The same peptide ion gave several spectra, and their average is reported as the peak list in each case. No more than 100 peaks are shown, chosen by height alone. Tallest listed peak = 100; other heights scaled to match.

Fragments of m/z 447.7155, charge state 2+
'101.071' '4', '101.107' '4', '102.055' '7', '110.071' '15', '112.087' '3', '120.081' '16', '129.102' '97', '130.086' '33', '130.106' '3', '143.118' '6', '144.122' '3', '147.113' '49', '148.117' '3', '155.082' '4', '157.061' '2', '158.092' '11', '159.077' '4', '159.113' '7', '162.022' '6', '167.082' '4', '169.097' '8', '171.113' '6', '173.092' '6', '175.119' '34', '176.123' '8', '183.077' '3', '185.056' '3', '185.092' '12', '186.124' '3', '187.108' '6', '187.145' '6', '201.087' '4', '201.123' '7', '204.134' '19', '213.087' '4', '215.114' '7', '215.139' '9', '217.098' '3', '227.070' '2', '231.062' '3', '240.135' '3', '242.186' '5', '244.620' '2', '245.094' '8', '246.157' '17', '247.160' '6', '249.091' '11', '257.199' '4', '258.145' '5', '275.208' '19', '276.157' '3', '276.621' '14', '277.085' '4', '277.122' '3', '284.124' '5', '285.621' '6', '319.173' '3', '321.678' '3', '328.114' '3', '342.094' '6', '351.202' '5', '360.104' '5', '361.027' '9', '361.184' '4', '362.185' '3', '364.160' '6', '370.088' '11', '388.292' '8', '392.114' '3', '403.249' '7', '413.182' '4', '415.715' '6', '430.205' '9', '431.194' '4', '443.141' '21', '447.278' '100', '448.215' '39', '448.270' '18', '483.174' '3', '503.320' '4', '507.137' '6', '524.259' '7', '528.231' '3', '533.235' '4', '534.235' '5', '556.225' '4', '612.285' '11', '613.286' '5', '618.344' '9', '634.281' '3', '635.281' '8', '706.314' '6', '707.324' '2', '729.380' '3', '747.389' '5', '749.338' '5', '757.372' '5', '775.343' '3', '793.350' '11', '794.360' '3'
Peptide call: M[+15.9949]EDDIKK - 0.99
Formula: C36H63N9O15S
Calculated monoisotopic mass: 893.4164 Da
Protein match: Outer membrane protein assembly factor BamA (bamA, P0A940)
Position in protein: 304-310
Taxon: Escherichia coli
Residues the ladder does not order: none
Interpreted peaks:
- 101.107: K immonium
- 102.055: E immonium
- 129.102: y1-H2O
- 130.086: y1-NH3
- 130.106: y1-H2O+i
- 147.113: y1
- 148.117: y1+i
- 213.087: b2-CH4SO
- 249.091: a2
- 257.199: y2-H2O
- 275.208: y2
- 277.085: b2
- 328.114: b3-CH4SO
- 342.094: int EDD-H2O
- 360.104: int EDD
- 388.292: y3
- 392.114: b3
- 415.715: precursor-CH4SO(2+)
- 443.141: b4-CH4SO
- 503.320: y4
- 507.137: b4
- 556.225: b5-CH4SO
- 618.344: y5
- 729.380: y6-H2O
- 747.389: y6

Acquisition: Taxon: Escherichia coli. Fragmentation technique: HCD.